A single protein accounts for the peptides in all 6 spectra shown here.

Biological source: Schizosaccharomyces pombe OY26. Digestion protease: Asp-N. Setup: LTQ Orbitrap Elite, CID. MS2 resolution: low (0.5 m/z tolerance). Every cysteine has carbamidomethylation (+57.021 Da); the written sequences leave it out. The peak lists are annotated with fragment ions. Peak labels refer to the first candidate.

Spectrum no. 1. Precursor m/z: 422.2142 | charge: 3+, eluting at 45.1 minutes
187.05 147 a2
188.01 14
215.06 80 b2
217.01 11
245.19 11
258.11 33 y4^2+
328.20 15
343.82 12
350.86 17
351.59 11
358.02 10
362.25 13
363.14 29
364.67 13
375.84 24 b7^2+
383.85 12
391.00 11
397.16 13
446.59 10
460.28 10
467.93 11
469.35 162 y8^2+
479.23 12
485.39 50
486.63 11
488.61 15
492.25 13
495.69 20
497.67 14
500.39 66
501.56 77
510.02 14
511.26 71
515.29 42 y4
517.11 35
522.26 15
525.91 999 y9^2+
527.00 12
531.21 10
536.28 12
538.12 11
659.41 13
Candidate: DVLVHGEPERN
Confidence: near certain, 99%
Runners-up: none found

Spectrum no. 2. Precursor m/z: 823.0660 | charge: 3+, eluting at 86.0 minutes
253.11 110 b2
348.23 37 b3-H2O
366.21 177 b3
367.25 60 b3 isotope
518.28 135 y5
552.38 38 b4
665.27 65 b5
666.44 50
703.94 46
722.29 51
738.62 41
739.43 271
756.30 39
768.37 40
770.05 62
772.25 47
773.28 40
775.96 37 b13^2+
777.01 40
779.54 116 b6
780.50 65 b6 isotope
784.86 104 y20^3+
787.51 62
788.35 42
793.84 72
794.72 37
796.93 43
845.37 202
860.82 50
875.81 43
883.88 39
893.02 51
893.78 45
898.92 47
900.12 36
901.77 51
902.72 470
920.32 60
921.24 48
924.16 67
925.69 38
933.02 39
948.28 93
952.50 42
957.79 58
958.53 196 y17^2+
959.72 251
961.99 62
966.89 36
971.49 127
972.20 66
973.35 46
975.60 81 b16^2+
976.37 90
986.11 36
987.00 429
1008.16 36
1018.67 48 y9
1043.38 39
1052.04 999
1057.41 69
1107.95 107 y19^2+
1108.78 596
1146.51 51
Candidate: DHLWLNPDCGLKTRGWPETTA
Confidence: near certain, 99%
Runners-up: none found

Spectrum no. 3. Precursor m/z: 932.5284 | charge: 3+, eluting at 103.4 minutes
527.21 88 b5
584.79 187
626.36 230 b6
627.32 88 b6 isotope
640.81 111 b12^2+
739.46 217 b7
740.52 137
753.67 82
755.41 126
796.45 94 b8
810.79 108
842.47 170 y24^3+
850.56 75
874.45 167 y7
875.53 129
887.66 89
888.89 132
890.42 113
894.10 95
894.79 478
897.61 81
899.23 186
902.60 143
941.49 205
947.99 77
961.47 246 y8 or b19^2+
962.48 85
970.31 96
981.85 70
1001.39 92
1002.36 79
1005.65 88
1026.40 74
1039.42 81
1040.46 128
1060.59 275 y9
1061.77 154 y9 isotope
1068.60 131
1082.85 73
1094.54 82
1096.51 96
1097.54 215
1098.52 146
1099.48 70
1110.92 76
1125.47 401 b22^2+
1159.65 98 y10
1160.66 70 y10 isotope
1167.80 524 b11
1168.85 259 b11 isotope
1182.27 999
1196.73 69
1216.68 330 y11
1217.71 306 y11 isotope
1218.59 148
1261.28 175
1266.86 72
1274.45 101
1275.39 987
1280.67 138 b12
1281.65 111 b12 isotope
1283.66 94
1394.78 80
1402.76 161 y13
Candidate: DRALAVLGENQIISVGVVSGRNIWKT
Confidence: very likely, 90%
Runners-up: none found

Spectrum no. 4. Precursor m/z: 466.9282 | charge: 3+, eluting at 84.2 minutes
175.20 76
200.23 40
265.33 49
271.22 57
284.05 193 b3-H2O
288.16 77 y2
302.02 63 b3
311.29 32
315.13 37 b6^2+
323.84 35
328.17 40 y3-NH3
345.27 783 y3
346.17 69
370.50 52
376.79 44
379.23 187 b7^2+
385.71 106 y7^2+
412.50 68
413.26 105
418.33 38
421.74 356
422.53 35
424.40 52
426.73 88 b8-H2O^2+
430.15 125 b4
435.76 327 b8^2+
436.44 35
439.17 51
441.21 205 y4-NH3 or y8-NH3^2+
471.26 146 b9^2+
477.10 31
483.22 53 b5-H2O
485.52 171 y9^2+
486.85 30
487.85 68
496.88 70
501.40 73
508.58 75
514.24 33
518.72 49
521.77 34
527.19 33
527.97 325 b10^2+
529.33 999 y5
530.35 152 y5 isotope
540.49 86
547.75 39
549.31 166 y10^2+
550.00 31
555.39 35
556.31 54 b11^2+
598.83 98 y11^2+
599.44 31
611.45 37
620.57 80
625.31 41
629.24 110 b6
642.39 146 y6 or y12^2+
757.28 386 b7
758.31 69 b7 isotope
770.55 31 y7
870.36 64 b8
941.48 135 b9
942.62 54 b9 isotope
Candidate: DSVQAQQIALGLR
Confidence: near certain, 99%
Runners-up: none found

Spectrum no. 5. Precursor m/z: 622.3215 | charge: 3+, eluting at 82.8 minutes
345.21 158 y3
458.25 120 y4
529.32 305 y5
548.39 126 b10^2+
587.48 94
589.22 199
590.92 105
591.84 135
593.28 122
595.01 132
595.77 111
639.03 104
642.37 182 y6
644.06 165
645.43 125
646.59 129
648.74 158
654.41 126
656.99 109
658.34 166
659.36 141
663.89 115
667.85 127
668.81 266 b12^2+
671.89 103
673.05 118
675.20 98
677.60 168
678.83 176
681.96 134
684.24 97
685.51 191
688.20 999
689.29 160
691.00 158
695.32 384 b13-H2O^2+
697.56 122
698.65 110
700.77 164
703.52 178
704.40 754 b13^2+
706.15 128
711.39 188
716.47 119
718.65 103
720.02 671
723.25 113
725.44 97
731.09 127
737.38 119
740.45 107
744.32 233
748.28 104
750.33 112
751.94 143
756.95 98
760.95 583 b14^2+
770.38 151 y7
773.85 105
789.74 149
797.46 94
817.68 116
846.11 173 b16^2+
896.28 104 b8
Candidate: DDVHDSVQAQQIALGLR
Confidence: near certain, 99%
Runners-up: none found

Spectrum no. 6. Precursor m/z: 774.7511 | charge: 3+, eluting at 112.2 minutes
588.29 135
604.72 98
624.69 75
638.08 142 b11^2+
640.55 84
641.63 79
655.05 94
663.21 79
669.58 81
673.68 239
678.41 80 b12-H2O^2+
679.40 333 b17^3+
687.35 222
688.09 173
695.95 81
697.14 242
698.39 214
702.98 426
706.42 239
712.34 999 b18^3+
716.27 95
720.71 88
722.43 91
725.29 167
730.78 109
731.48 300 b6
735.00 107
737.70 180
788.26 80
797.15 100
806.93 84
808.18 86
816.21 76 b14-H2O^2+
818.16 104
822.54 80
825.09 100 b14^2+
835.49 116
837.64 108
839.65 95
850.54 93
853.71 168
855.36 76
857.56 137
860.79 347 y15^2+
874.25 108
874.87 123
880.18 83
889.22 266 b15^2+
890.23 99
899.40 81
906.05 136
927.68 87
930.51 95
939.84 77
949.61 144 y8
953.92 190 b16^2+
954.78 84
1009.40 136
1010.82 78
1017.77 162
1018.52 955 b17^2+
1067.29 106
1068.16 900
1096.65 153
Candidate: DAFIRKEISDVVKFQEEVGL
Confidence: near certain, 99%
Runners-up: none found

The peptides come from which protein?
Probable 5-methyltetrahydropteroyltriglutamate--homocysteine methyltransferase (met26, Q9UT19).

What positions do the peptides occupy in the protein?
DRALAVLGENQIISVGVVSGRNIWKT (279-304), DAFIRKEISDVVKFQEEVGL (469-488), DVLVHGEPERN (489-499), DDVHDSVQAQQIALGLR (577-593), DSVQAQQIALGLR (581-593), DHLWLNPDCGLKTRGWPETTA (727-747).

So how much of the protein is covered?
Out of 764 residues, 95; that is 12%.